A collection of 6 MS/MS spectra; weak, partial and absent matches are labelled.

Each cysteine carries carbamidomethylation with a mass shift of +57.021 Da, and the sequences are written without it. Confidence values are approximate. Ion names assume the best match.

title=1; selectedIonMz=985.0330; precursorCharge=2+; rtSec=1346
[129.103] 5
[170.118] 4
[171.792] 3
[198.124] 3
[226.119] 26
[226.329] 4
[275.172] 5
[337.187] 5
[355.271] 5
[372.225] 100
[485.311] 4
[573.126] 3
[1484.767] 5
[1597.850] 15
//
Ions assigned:
y3	372.225
internal-PQ	226.119
b16	1597.850
b15	1484.767
b3	355.271
y1-H2O	129.103
y2	275.172
y4	485.311
internal-PQ-CO	198.124
Match: KLLNGPDVETGTSTAIPQK
Probability: 0.60
Runners-up: anything else (confidence 0.40)

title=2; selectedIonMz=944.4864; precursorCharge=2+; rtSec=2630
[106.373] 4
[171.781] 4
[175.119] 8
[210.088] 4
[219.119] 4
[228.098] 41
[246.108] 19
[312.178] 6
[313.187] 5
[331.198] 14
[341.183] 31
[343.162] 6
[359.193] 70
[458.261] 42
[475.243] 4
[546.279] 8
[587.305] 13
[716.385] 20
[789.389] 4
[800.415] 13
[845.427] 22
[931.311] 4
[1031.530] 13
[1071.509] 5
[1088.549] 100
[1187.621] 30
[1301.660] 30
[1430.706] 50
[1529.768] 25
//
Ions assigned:
y10	1088.549
b3	359.193
y13	1430.706
b4	458.261
b2-H2O	228.098
b3-H2O	341.183
y12	1301.660
y11	1187.621
y14	1529.768
y7	845.427
y6	716.385
b2	246.108
a3	331.198
b7	800.415
y9	1031.530
b5	587.305
y1	175.119
y4	546.279
internal-VEN	343.162
y2	312.178
y3	475.243
Match: [Carbamyl]-TTIVENVGSVEGLAYHR
Probability: 0.90
Precursor mass error: +5.1 ppm
Explained intensity: 94%
Protein match: Prolow-density lipoprotein receptor-related protein 1 (Lrp1, Q91ZX7)
Location: 2277-2293
Order not fixed by the main ion series: T1-T2, S9-V10, G12-L13

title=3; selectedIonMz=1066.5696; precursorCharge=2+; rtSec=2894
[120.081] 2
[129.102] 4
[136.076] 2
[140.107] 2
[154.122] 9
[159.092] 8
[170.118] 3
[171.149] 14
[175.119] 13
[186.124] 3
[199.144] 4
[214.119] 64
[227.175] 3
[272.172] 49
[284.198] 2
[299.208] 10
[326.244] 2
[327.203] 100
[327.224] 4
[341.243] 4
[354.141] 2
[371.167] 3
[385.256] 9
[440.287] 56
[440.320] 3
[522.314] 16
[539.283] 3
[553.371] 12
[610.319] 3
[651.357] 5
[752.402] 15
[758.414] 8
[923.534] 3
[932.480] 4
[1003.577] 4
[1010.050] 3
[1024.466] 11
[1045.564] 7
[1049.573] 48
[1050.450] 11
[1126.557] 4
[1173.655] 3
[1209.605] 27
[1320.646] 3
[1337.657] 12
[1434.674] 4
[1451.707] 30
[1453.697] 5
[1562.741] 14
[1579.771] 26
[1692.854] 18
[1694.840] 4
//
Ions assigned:
b3	327.203
b2	214.119
b4	440.287
y2	272.172
y9	1049.573
y12	1451.707
y10	1209.605
y13	1579.771
y14	1692.854
y4	522.314
y6	752.402
y13-NH3	1562.741
y1	175.119
y11	1337.657
b5	553.371
a3	299.208
y3	385.256
y5	651.357
y12-NH3	1434.674
y11-NH3	1320.646
a2	186.124
internal-LL	227.175
b8	923.534
internal-QNQ	371.167
internal-VLL	326.244
Match: [Carbamyl]-AVLLLQNQCPSITEHIPR
Probability: 0.90
Precursor mass error: +1.8 ppm
Explained intensity: 80%
Protein match: Lanosterol synthase (Lss, Q8BLN5)
Location: 464-481
Order not fixed by the main ion series: A1-V2, P10-I12

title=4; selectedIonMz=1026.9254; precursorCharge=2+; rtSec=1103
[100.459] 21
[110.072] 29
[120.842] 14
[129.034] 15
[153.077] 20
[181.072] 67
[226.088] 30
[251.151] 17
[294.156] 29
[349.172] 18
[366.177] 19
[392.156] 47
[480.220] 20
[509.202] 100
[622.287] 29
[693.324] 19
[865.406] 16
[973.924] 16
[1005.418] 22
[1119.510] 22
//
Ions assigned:
y4	509.202
b1	181.072
imm. H	110.072
b2	294.156
y5	622.287
y11-CH4SO	1119.510
b4	480.220
a1	153.077
y6	693.324
y3	349.172
y8	865.406
Match: [Carbamyl]-HLDACETM[Oxidation]GNATAICSDK
Probability: 0.30
Runners-up: anything else (confidence 0.70)

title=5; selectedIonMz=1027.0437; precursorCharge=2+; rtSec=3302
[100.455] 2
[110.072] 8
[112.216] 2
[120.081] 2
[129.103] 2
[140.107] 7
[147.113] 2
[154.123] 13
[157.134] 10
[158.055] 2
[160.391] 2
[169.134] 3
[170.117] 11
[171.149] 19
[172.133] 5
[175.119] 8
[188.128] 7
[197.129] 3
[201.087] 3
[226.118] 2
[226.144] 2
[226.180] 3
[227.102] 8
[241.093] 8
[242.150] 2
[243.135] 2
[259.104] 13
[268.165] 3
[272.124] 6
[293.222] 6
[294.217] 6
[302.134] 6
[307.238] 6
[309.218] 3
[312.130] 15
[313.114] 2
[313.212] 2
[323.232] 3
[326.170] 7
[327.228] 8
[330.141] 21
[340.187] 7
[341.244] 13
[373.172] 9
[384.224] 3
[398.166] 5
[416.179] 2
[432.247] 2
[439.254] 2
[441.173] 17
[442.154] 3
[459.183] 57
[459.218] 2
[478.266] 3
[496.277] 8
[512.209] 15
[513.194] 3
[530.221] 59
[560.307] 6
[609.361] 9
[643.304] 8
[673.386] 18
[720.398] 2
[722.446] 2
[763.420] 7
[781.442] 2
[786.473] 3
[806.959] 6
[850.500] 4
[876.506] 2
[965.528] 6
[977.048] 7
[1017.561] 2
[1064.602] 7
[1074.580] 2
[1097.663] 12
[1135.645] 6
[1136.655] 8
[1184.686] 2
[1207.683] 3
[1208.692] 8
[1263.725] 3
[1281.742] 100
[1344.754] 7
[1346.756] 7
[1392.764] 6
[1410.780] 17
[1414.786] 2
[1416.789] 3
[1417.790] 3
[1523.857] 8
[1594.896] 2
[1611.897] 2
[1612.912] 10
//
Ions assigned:
y12	1281.742
b5	530.221
b4	459.183
b3	330.141
y6	673.386
b4-H2O	441.173
y13	1410.780
b5-H2O	512.209
b3-H2O	312.130
b2	259.104
y10	1097.663
internal-TAEA	373.172
internal-PSPTLI	609.361
internal-PSPTL	496.277
b2-H2O	241.093
b6	643.304
internal-EP	227.102
y14	1523.857
internal-LEP	340.187
y13-H2O	1392.764
internal-TAE	302.134
y5	560.307
internal-AEA	272.124
b5-NH3	513.194
internal-AE	201.087
y12-H2O	1263.725
b4-NH3	442.154
y7	786.473
b3-NH3	313.114
internal-LE	243.135
y1-H2O	129.103
internal-LQ	242.150
y11	1184.686
y15	1594.896
y4	432.247
y1	147.113
b1	158.055
Match: [Carbamyl]-NTAEALEPSPTLILQDVAK
Probability: 0.85
Runners-up: anything else (confidence 0.15)
Precursor mass error: -0.5 ppm
Explained intensity: 62%
Protein match: Tumor-associated glycoprotein E4 (Pvr, Q60977)
Location: 154-172
Order not fixed by the main ion series: P10-L12, D16-A18

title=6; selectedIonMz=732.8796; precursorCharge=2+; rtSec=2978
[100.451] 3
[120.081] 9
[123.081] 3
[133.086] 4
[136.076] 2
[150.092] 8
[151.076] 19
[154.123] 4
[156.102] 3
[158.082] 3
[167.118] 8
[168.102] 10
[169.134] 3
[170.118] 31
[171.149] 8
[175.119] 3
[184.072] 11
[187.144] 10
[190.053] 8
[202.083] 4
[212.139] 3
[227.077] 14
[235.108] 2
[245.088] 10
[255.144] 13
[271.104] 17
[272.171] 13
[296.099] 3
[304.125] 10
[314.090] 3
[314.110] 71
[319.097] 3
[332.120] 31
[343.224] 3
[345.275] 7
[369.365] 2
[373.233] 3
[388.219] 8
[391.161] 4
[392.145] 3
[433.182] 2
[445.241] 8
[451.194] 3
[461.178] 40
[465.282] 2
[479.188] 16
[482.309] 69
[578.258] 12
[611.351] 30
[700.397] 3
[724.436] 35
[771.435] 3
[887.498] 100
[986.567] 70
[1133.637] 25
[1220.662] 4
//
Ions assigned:
y7	887.498
b3-H2O	314.110
y8	986.567
y4	482.309
b4-H2O	461.178
y6	724.436
b3	332.120
y5	611.351
y9	1133.637
b4	479.188
b2-H2O	227.077
y2	272.171
y2-NH3	255.144
b5	578.258
internal-NS-H2O	184.072
a3	304.125
b2	245.088
imm. F	120.081
internal-NS	202.083
y10	1220.662
y1	175.119
a4	451.194
internal-SF	235.108
y4-NH3	465.282
imm. Y	136.076
Match: [Carbamyl]-SNSFVYLEPLPR
Probability: 0.90
Precursor mass error: +2.6 ppm
Explained intensity: 75%
Protein match: Alpha-2-macroglobulin (A2M, Q7SIH1)
Location: 455-466
Order not fixed by the main ion series: S1-N2, P9-L10

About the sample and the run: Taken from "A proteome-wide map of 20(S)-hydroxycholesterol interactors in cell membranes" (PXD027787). The sample was sourced from Mus musculus. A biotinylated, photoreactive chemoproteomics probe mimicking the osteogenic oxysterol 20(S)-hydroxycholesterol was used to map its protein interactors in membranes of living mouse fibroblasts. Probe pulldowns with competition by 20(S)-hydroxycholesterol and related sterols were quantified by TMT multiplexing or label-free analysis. The digest was prepared with trypsin. Fragmentation was carried out by HCD.